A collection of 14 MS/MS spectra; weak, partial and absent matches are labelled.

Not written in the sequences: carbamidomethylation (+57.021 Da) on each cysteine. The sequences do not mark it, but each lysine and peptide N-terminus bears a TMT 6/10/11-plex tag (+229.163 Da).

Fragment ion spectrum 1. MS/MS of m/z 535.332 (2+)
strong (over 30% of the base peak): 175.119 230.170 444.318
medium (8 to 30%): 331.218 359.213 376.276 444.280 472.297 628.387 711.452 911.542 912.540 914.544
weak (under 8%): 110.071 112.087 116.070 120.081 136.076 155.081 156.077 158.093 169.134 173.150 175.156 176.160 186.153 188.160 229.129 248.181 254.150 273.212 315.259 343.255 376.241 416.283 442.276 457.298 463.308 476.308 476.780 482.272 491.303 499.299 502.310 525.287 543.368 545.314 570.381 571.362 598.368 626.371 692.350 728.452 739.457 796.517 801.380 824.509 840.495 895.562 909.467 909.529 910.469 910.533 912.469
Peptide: ELVGPVAR [confident]
From protein: Very long-chain specific acyl-CoA dehydrogenase, mitochondrial (Acadvl, P45953); Precursor neutral mass: 1068.649 Da
Fragment assignments:
mz,ion
175.119,y1+
442.276,y4+
499.299,y5+
598.368,y6+
711.452,y7+
359.213,b1+
472.297,b2+
571.362,b3+
628.387,b4+
824.509,b6+
158.093,y1-NH3+
229.129,y2-NH3+
482.272,y5-NH3+
331.218,a1+
543.368,a3+
796.517,a6+
254.150,internal-VGP
112.087,Imm-R-NH3
230.170,whole tag

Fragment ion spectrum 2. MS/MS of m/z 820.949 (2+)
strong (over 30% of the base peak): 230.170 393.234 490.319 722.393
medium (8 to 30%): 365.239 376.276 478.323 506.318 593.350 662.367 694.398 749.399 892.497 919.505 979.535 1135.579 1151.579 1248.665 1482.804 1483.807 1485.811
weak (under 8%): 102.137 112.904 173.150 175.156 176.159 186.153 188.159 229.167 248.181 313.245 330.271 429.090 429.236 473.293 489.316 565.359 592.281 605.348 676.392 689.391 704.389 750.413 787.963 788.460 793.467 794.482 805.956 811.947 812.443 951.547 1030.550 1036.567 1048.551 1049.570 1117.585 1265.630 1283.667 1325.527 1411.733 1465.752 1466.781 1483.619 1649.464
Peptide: YLSEVASGDNK [confident]
From protein: 14-3-3 protein beta/alpha (Ywhab, P35213); Precursor neutral mass: 1639.883 Da
Fragment assignments:
mz,ion
376.276,y1+
490.319,y2+
605.348,y3+
662.367,y4+
749.399,y5+
919.505,y7+
1048.551,y8+
1135.579,y9+
1248.665,y10+
393.234,b1+
506.318,b2+
593.350,b3+
722.393,b4+
892.497,b6+
979.535,b7+
1151.579,b9+
1265.630,b10+
473.293,y2-NH3+
704.389,b4-H2O+
365.239,a1+
478.323,a2+
565.359,a3+
694.398,a4+
811.947,precursor-H2O++
812.443,precursor-NH3++
429.236,internal-LSEV
230.170,whole tag

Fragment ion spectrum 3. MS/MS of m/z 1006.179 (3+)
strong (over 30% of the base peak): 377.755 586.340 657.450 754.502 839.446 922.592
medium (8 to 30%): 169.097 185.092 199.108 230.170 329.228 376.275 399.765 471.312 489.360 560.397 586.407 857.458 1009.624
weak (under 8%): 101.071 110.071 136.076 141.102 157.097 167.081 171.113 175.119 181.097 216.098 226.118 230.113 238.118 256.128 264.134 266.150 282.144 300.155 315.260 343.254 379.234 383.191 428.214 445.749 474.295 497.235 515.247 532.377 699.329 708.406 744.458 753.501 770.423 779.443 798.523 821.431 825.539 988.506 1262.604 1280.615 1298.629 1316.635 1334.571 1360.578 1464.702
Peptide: IQDPSSPCTTPS[+79.9663]PTTQSPAPPAIK [likely]; else IQDPSSPCTTPSPT[+79.9663]TQSPAPPAIK [unlikely]; else IQDPSSPCTTPSPTT[+79.9663]QSPAPPAIK [unlikely]
The doubt is over which residue is modified.
From protein: Chromatin assembly factor 1 subunit B (Chaf1b, F7F971); Precursor neutral mass: 3015.515 Da
Fragment assignments (best match):
mz,ion
376.275,y1+
489.360,y2+
560.397,y3+
657.450,y4+
329.228,y4++
754.502,y5+
377.755,y5++
825.539,y6+
922.592,y7+
1009.624,y8+
343.254,b1+
471.312,b2+
586.340,b3+
770.423,b5+
857.458,b6+
1316.635,b10+
839.446,b6-H2O+
1298.629,b10-H2O+
315.260,a1+
141.102,internal-PA-CO
157.097,internal-PS-CO
167.081,internal-PS-H2O
169.097,internal-PA
171.113,internal-TP-CO
181.097,internal-TP-H2O
185.092,internal-PS
199.108,internal-TP
216.098,internal-QS
230.113,internal-TQ
238.118,internal-SPA-H2O
256.128,internal-SPA
266.150,internal-PAP
282.144,internal-TTP-H2O
300.155,internal-TTP
379.234,internal-PPAI
428.214,internal-PTTQ
515.247,internal-PTTQS
101.071,Imm-Q
230.170,whole tag

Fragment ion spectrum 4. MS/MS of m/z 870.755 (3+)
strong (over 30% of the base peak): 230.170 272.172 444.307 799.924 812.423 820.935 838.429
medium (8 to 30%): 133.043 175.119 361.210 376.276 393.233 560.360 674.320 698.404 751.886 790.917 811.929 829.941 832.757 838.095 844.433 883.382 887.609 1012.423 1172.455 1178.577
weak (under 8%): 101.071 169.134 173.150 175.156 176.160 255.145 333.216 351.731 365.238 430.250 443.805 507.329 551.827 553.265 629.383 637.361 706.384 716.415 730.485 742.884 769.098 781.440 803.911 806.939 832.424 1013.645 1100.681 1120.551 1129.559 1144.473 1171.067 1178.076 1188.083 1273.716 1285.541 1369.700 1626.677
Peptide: KDAVTEGNCS[+79.9663]PVSS[+79.9663]PSK [probable]; else KDAVTEGNCS[+79.9663]PVS[+79.9663]SPSK [unlikely]
The doubt is over which residue is modified.
From protein: A-kinase anchor protein SPHKAP (Sphkap, P0C6C0); Precursor neutral mass: 2609.243 Da
Fragment assignments (best match):
mz,ion
376.276,y1+
560.360,y3+
1012.423,y16++
351.731,b2++
551.827,b6++
1273.716,b8+
637.361,b8++
272.172,y3-NH3++
629.383,y4-H3PO4+
716.415,y5-H3PO4+
751.886,b10-H3PO4++
838.095,precursor-H3PO4+++
133.043,Imm-C(cam)
230.170,whole tag

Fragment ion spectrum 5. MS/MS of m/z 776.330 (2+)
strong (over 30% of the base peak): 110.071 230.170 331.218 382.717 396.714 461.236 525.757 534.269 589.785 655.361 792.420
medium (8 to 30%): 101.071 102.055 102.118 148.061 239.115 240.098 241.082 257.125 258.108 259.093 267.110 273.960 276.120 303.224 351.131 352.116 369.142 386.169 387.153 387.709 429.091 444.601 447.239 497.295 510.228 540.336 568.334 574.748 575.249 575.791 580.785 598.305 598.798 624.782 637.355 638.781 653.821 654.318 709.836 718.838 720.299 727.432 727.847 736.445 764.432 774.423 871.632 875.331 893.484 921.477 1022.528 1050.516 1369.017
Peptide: TPS[+79.9663]ASHEEQQE [probable]; else TPSAS[+79.9663]HEEQQE [unlikely]
The doubt is over which residue is modified.
From protein: Small glutamine-rich tetratricopeptide repeat-containing protein alpha (Sgta, O70593); Precursor neutral mass: 1550.645 Da
Fragment assignments (best match):
mz,ion
148.061,y1+
276.120,y2+
331.218,b1+
510.228,b7++
574.748,b8++
638.781,b9++
258.108,y2-H2O+
259.093,y2-NH3+
386.169,y3-H2O+
387.153,y3-NH3+
497.295,b3-H3PO4+
568.334,b4-H3PO4+
655.361,b5-H3PO4+
792.420,b6-H3PO4+
396.714,b6-H3PO4++
921.477,b7-H3PO4+
461.236,b7-H3PO4++
1050.516,b8-H3PO4+
525.757,b8-H3PO4++
589.785,b9-H3PO4++
653.821,b10-H3PO4++
303.224,a1+
239.115,internal-HE-CO
257.125,internal-QQ
267.110,internal-HE
101.071,Imm-Q
102.055,Imm-E
110.071,Imm-H
230.170,whole tag
575.249,b8++ isotope
654.318,b10-H3PO4++ isotope

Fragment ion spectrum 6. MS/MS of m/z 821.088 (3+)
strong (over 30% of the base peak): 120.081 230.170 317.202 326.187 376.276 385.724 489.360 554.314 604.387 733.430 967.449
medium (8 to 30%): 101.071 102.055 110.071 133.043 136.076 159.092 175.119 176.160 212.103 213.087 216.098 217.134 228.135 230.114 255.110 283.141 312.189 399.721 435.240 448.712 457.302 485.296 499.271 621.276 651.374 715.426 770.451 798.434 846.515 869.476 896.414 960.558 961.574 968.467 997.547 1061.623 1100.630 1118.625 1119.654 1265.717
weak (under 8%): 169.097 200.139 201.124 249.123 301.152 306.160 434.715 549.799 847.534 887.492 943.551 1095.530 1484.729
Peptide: SPAS[+79.9663]PFAQTFGTNLEDIK [confident]
From protein: Microtubule-associated protein 2 (Map2, P15146); Precursor neutral mass: 2460.242 Da
Fragment assignments:
mz,ion
376.276,y1+
489.360,y2+
604.387,y3+
733.430,y4+
846.515,y5+
960.558,y6+
1118.625,y8+
317.202,b1+
485.296,b3+
896.414,b6+
967.449,b7+
715.426,y4-H2O+
554.314,b4-H3PO4+
798.434,b6-H3PO4+
869.476,b7-H3PO4+
457.302,a3+
169.097,internal-PA
200.139,internal-NL-CO
212.103,internal-QT-H2O
216.098,internal-TN
228.135,internal-NL
230.114,internal-QT
249.123,internal-TF
283.141,internal-AQT-H2O
301.152,internal-AQT
101.071,Imm-Q
102.055,Imm-E
120.081,Imm-F
230.170,whole tag

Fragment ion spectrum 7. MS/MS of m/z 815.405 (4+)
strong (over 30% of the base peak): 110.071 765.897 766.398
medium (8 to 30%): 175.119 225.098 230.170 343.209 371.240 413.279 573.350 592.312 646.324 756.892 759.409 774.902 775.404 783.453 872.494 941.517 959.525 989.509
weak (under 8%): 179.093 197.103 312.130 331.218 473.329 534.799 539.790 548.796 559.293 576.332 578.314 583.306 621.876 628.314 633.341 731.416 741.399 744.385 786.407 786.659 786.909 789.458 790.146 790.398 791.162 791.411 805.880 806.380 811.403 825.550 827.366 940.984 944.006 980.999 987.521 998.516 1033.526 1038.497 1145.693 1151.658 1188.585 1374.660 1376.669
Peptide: EEASLLSHSPGTSNQNQPCS[+79.9663]PKPVR [confident]
From protein: mRNA (2'-O-methyladenosine-N(6)-)-methyltransferase (Pcif1, A6JXC6); Precursor neutral mass: 3257.591 Da
Fragment assignments:
mz,ion
175.119,y1+
371.240,y3+
825.550,y5+
413.279,y5++
1038.497,y16++
559.293,b3+
646.324,b4+
759.409,b5+
872.494,b6+
959.525,b7+
548.796,b8++
592.312,b9++
1151.658,y8-H3PO4+
576.332,y8-H3PO4++
940.984,y15-H3PO4++
989.509,y16-H3PO4++
628.314,b4-H2O+
741.399,b5-H2O+
941.517,b7-H2O+
539.790,b8-H2O++
583.306,b9-H2O++
811.403,b14-H2O++
331.218,a1+
731.416,a5+
312.130,internal-SHS
110.071,Imm-H
230.170,whole tag

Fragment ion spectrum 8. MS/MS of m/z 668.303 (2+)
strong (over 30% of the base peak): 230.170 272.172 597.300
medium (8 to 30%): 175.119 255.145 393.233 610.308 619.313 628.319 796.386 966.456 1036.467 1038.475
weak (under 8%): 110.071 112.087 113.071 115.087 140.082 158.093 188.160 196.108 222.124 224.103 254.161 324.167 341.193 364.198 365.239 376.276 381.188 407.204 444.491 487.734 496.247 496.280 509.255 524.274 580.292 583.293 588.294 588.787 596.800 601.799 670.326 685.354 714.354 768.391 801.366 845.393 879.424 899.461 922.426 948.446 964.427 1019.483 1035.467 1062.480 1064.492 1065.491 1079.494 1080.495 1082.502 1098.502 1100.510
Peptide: YMSGQTS[+79.9663]PR [confident]
From protein: RAB guanine nucleotide exchange factor 1 (Rabgef1, A0A8I6ABA8); Precursor neutral mass: 1334.591 Da
Fragment assignments:
mz,ion
175.119,y1+
272.172,y2+
393.233,b1+
524.274,b2+
796.386,b5+
158.093,y1-NH3+
254.161,y2-H2O+
255.145,y2-NH3+
341.193,y3-H3PO4+
714.354,y7-H3PO4+
845.393,y8-H3PO4+
879.424,b6-H2O+
966.456,b7-H3PO4+
365.239,a1+
496.280,a2+
768.391,a5+
619.313,precursor-H3PO4++
112.087,Imm-R-NH3
230.170,whole tag

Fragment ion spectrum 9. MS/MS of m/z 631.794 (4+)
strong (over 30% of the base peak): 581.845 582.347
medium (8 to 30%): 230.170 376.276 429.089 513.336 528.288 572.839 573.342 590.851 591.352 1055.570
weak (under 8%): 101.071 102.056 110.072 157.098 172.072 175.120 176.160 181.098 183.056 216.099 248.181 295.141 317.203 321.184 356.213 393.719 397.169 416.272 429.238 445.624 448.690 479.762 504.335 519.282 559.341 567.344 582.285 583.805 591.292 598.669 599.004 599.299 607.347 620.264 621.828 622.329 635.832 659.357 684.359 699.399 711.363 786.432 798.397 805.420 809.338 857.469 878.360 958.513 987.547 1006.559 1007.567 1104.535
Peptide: SGPS[+79.9663]GNSCTPSQPTASGEHK [possible]; else S[+79.9663]GPSGNSCTPSQPTASGEHK [possible]
The doubt is over which residue is modified.
Precursor neutral mass: 2523.147 Da
Fragment assignments (best match):
mz,ion
376.276,y1+
513.336,y2+
699.399,y4+
786.432,y5+
393.719,y5++
857.469,y6+
429.238,y6++
958.513,y7+
479.762,y7++
1055.570,y8+
528.288,y8++
635.832,y10++
684.359,y11++
317.203,b1+
809.338,b6+
519.282,y8-H2O++
583.805,y9-NH3++
356.213,b2-H2O+
620.264,b4-H2O+
711.363,b6-H3PO4+
798.397,b7-H3PO4+
878.360,b7-H2O+
216.099,internal-ASG
582.285,internal-PSQPTA
101.071,Imm-Q
102.056,Imm-E
110.072,Imm-H
230.170,whole tag

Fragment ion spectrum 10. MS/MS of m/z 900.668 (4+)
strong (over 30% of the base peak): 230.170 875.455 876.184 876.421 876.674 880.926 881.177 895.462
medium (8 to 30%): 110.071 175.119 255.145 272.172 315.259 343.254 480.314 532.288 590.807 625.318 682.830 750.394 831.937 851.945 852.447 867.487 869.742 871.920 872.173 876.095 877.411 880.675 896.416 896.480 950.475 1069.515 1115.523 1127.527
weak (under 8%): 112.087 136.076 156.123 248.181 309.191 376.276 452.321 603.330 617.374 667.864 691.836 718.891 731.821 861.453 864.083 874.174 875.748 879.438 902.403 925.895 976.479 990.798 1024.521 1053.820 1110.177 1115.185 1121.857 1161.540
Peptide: LHHYDERS[+79.9663]DGESDSPEKEAEFAPYPR [confident]
From protein: Amyloid-beta A4 precursor protein-binding family A member 1 (Apba1, O35430); Precursor neutral mass: 3598.643 Da
Fragment assignments:
mz,ion
175.119,y1+
272.172,y2+
532.288,y4+
603.330,y5+
750.394,y6+
879.438,y7+
950.475,y8+
718.891,y10++
831.937,y12++
875.455,y13++
976.479,y15++
1069.515,y17++
902.403,y21+++
343.254,b1+
480.314,b2+
617.374,b3+
309.191,b3++
895.462,b5+
590.807,b7++
731.821,b9++
1110.177,b24+++
255.145,y2-NH3+
1161.540,y19-H3PO4++
625.318,b8-H3PO4++
682.830,b9-H3PO4++
315.259,a1+
452.321,a2+
896.416,precursor-NH3++++
110.071,Imm-H
112.087,Imm-R-NH3
136.076,Imm-Y
230.170,whole tag

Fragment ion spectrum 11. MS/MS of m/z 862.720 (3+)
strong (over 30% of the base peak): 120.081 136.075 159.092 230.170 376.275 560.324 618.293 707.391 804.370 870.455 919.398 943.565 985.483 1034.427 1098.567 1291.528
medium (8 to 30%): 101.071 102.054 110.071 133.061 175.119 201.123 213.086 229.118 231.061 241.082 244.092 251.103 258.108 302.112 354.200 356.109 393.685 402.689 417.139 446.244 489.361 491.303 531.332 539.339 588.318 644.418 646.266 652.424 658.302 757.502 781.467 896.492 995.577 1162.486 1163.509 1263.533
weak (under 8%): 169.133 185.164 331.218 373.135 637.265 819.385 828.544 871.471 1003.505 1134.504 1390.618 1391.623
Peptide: TDGDWDDQEVLDYFS[+79.9663]DK [confident]
Precursor neutral mass: 2585.138 Da
Fragment assignments:
mz,ion
376.275,y1+
491.303,y2+
658.302,y3+
331.218,b1+
446.244,b2+
618.293,b4+
804.370,b5+
919.398,b6+
1034.427,b7+
1162.486,b8+
1291.528,b9+
560.324,y3-H3PO4+
707.391,y4-H3PO4+
354.200,y4-H3PO4++
870.455,y5-H3PO4+
985.483,y6-H3PO4+
1098.567,y7-H3PO4+
1263.533,a9+
201.123,internal-EV-CO
229.118,internal-EV
231.061,internal-DD
244.092,internal-DQ
258.108,internal-QE
302.112,internal-DW
373.135,internal-DQE
417.139,internal-DWD
101.071,Imm-Q
102.054,Imm-E
120.081,Imm-F
136.075,Imm-Y
159.092,Imm-W
230.170,whole tag

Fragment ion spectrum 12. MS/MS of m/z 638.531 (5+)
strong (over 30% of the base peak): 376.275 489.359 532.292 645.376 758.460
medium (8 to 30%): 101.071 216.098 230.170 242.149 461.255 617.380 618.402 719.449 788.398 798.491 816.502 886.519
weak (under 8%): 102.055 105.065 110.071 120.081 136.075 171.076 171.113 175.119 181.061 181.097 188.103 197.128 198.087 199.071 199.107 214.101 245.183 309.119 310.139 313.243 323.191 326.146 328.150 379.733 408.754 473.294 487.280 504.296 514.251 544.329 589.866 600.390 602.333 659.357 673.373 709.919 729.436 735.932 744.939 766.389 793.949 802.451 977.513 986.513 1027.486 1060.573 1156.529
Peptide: SGSALLQSQSS[+79.9663]TEDAKDEPTELK [possible]; else SGSALLQSQS[+79.9663]STEDAKDEPTELK [possible]; else SGSALLQSQSST[+79.9663]EDAKDEPTELK [unlikely]; else SGSALLQS[+79.9663]QSSTEDAKDEPTELK [unlikely]
The doubt is over which residue is modified.
Precursor neutral mass: 3187.619 Da
Fragment assignments (best match):
mz,ion
376.275,y1+
489.359,y2+
245.183,y2++
618.402,y3+
719.449,y4+
816.502,y5+
408.754,y5++
1060.573,y7+
744.939,y9++
802.451,y10++
461.255,b3+
532.292,b4+
645.376,b5+
758.460,b6+
886.519,b7+
600.390,y3-H2O+
798.491,y5-H2O+
735.932,y9-H2O++
504.296,a4+
617.380,a5+
171.113,internal-PT-CO
181.097,internal-PT-H2O
188.103,internal-QS-CO
198.087,internal-QS-H2O
199.107,internal-PT
216.098,internal-QS
242.149,internal-LQ
310.139,internal-EPT-H2O
328.150,internal-EPT
473.294,internal-KD
544.329,internal-DAK
602.333,internal-KDE
659.357,internal-DAKD
673.373,internal-EDAK
101.071,Imm-Q
102.055,Imm-E
230.170,whole tag

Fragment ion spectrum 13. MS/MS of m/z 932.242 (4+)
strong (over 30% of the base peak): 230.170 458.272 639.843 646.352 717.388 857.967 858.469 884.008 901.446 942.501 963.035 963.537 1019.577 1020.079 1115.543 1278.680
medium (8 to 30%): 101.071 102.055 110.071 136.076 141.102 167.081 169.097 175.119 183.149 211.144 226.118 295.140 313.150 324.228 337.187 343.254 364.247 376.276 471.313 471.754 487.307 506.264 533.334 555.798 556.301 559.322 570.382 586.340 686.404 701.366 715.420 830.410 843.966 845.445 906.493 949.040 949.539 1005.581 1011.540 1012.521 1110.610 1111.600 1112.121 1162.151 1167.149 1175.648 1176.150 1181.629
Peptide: LQDDEAVDIEKPLLPSQPAVS[+79.9663]PQASTPVSR [confident]
From protein: TP53-binding protein 1 (Tp53bp1, F1M842); Precursor neutral mass: 3724.939 Da
Fragment assignments:
mz,ion
175.119,y1+
458.272,y4+
559.322,y5+
646.352,y6+
717.388,y7+
845.445,y8+
942.501,y9+
471.754,y9++
343.254,b1+
471.313,b2+
586.340,b3+
701.366,b4+
830.410,b5+
901.446,b6+
1115.543,b8+
857.967,b11++
906.493,b12++
963.035,b13++
1019.577,b14++
1175.648,b17++
506.264,y10-H3PO4++
555.798,y11-H3PO4++
1181.629,y12-H3PO4+
1278.680,y13-H3PO4+
639.843,y13-H3PO4++
141.102,internal-PA-CO
169.097,internal-PA
183.149,internal-PL-CO
211.144,internal-PL
226.118,internal-QP
295.140,internal-PSQ-H2O
313.150,internal-PSQ
324.228,internal-PLL
487.307,internal-EK
715.420,internal-DIEK
101.071,Imm-Q
102.055,Imm-E
230.170,whole tag
556.301,y11-H3PO4++ isotope
858.469,b11++ isotope
963.537,b13++ isotope
1020.079,b14++ isotope
1176.150,b17++ isotope

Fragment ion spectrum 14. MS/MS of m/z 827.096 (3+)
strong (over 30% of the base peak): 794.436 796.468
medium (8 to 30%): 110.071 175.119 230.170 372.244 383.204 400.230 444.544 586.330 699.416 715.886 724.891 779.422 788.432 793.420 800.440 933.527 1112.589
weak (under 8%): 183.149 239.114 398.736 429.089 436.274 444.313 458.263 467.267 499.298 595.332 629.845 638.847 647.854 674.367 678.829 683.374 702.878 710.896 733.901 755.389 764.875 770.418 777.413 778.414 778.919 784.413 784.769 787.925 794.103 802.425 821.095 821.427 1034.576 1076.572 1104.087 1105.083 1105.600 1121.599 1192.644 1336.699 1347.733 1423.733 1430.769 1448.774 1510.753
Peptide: S[+79.9663]KSQSSGSSATHPISVPGAR [likely]; else SKS[+79.9663]QSSGSSATHPISVPGAR [unlikely]
The doubt is over which residue is modified.
From protein: Insulin receptor substrate 2 (Irs2, F1MAL5); Precursor neutral mass: 2478.266 Da
Fragment assignments (best match):
mz,ion
175.119,y1+
400.230,y4+
499.298,y5+
586.330,y6+
699.416,y7+
796.468,y8+
398.736,y8++
933.527,y9+
467.267,y9++
1034.576,y10+
1192.644,y12+
1336.699,y14+
1423.733,y15+
1510.753,y16+
383.204,y4-NH3+
458.263,y9-H2O++
372.244,b3-H3PO4++
436.274,b4-H3PO4++
595.332,b8-H3PO4++
638.847,b9-H3PO4++
678.829,b9-H2O++
1347.733,b10-H3PO4+
674.367,b10-H3PO4++
1448.774,b11-H3PO4+
724.891,b11-H3PO4++
764.875,b11-H2O++
793.420,b12-H3PO4++
1104.087,b19-H3PO4++
794.436,precursor-H3PO4+++
821.095,precursor-H2O+++
821.427,precursor-NH3+++
239.114,internal-TH
110.071,Imm-H
230.170,whole tag

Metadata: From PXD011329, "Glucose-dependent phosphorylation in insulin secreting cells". Sample: Rattus norvegicus. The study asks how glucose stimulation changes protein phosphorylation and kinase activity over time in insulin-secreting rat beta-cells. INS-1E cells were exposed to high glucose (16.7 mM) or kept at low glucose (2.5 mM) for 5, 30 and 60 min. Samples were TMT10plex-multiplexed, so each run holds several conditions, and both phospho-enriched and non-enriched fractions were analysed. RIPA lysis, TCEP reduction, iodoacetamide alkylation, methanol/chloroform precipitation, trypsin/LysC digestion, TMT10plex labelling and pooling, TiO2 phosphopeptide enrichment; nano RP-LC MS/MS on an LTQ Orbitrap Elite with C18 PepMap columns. Protease: trypsin. Source instrument: LTQ Orbitrap Elite.